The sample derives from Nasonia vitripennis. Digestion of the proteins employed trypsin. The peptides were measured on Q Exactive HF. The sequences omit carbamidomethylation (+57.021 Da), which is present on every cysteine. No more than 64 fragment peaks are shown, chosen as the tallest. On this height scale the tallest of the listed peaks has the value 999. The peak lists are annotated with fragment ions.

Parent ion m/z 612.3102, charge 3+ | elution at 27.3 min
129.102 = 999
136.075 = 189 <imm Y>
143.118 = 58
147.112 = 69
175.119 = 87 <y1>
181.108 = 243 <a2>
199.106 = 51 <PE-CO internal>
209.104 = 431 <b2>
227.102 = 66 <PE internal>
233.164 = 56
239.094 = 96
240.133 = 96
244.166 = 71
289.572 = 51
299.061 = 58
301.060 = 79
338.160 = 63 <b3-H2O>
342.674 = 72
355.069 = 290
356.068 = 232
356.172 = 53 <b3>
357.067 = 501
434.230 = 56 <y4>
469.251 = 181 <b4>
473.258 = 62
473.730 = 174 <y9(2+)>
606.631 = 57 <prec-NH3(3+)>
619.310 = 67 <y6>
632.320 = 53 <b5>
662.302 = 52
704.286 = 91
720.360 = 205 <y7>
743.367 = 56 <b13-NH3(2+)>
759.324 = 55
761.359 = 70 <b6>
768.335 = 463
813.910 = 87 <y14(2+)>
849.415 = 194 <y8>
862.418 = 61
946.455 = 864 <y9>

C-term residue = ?
R, arginine.

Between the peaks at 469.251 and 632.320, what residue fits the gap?
With a residue mass of 163.063, tyrosine (Y) matches the gap of 163.069.

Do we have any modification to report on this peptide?
The answer is no.

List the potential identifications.
HAFLYEKPETNATTGR (99%)

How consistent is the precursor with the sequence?
Calculation gives m/z 612.3076, hence an error of +4.3 ppm.

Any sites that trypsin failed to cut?
None were missed.

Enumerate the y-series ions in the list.
y1, y4, y6, y7, y8, y9 and y14.